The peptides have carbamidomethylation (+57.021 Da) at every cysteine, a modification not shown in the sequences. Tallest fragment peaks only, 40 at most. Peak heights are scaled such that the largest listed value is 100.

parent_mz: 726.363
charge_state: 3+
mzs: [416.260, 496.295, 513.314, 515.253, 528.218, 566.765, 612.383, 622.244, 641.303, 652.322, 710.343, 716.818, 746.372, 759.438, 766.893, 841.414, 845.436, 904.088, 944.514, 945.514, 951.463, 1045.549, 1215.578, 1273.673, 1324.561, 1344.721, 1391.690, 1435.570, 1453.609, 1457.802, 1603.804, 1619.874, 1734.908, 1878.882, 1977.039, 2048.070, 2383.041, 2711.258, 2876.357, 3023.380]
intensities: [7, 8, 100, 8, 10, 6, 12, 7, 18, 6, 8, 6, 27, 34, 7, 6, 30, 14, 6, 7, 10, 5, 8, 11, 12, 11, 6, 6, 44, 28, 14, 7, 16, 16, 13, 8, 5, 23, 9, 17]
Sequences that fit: {"FLGTSTFSQYTVVDENAVAK": "90%"}
Chemical formula: C98H149N23O33; Monoisotopic mass: 2176.0688 Da; Intensity explained: 16%; Protein: All-trans-retinol dehydrogenase [NAD(+)] ADH1B (ADH1B, P00325); Residues: 141-160; Organism: Homo sapiens; Residues whose order the peaks leave open: F1-S8, Q9-Y10, D14-K20
Identified fragments: 746.37 y7, 841.41 b8, 845.44 y8, 944.51 y9, 951.46 b9-H2O, 1045.55 y10, 1215.58 b11-H2O

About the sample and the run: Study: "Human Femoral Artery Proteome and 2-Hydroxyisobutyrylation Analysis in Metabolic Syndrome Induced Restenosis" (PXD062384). The analysed material came from Homo sapiens. Enzyme: trypsin. Acquisition instrument: timsTOF Pro. These are deconvoluted peaks, so an ion of higher charge, the precursor included, can appear at its 1+ m/z.